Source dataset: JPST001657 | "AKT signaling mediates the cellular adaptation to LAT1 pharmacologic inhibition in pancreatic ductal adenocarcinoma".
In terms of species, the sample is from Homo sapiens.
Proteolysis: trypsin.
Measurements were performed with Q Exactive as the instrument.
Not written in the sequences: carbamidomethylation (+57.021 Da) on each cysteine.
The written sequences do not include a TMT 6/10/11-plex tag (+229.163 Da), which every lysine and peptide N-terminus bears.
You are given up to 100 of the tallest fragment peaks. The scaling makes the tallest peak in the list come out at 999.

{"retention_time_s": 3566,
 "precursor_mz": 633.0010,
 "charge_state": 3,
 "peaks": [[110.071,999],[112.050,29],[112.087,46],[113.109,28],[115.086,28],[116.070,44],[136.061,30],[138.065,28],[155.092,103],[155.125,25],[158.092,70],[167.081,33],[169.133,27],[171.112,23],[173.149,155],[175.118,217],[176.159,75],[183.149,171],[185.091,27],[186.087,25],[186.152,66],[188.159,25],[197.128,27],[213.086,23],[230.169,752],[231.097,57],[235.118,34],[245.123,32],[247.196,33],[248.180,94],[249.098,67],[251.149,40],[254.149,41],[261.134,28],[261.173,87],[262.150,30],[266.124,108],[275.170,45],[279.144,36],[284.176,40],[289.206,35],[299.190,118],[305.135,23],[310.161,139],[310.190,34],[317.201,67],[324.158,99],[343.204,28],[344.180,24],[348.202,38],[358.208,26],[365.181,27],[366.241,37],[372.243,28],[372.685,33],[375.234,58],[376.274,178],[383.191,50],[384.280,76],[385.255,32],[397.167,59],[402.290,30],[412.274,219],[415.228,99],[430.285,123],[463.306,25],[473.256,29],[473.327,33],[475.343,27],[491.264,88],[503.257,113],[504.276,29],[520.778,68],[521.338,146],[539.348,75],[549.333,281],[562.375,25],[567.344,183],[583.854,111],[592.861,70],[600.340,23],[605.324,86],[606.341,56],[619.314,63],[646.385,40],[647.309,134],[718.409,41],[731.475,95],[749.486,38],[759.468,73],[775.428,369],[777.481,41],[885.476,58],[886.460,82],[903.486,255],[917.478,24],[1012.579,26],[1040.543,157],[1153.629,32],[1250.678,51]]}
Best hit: S(+79.97)LHPIHQGITELSR (confidence 99%)
Mods: phosphorylation on S1
Chemical formula: C77[13C]4H135N23[15N]O26P
Monoisotopic mass: 1895.9822 Da
Precursor error: -0.5 ppm
Explained intensity: 57%
Backbone bonds with an ion: 12 of 13
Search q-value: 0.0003
Taxon: Homo sapiens
Neutral mass: 1895.981 Da
Residues whose order the peaks leave open: L2-H3
Explained peaks:
175.118 y1
262.150 y2
375.234 y3
504.276 y4
605.324 y5
718.409 y6
775.428 y7
903.486 y8
1040.543 y9
520.778 y9^2
1153.629 y10
1250.678 y11
397.167 b1
647.309 b3
324.158 b3^2
372.685 b4^2
158.092 y1-17
245.123 y2-17
358.208 y3-17
885.476 y8-18
886.460 y8-17
412.274 b2-98
549.333 b3-98
275.170 b3-98^2
646.385 b4-98
759.468 b5-98
619.314 a3
600.340 precursor-98^3
171.112 internal GI
186.087 internal QG
213.086 internal TE-18
231.097 internal TE
235.118 internal HP
251.149 internal LH
266.124 internal HQ
344.180 internal ITE
348.202 internal LHP
110.071 Imm-H
112.087 Imm-R-17
230.169 cleaved tag